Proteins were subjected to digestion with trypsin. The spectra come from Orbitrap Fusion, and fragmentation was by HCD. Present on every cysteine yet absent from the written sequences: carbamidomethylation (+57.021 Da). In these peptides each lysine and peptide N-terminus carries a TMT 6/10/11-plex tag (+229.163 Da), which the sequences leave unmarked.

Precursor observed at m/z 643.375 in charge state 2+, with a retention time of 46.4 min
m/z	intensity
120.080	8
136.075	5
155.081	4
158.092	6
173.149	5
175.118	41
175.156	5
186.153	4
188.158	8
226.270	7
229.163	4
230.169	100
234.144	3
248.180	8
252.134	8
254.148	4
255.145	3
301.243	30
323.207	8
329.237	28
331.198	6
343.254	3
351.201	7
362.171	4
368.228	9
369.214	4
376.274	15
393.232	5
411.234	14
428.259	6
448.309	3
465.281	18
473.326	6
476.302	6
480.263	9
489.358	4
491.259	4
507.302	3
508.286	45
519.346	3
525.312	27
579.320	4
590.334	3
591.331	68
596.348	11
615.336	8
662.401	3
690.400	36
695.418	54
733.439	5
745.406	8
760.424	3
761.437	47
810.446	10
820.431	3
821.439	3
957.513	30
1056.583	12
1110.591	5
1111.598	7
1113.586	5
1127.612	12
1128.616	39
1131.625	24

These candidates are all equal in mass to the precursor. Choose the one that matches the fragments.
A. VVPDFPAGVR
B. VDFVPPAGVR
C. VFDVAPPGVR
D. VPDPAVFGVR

Best fit: C
Matched fragment ions of the b and y series: 3 for A, 7 for B, 12 for C and 3 for D.

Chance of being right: 99%
Labelled peaks:
- imm(F), 120.080
- internal-PG, 155.081
- y1-NH3, 158.092
- y1, 175.118
- tag ion, 230.169
- internal-PPG, 252.134
- internal-PGV, 254.148
- a1, 301.243
- b1, 329.237
- internal-PPGV, 351.201
- internal-FDV, 362.171
- y4-NH3, 411.234
- y4, 428.259
- a2, 448.309
- b2, 476.302
- y5-NH3, 508.286
- y5, 525.312
- y6-NH3, 579.320
- b3, 591.331
- y6, 596.348
- a4, 662.401
- b4, 690.400
- y7, 695.418
- a5, 733.439
- b5, 761.437
- y8, 810.446
- y9, 957.513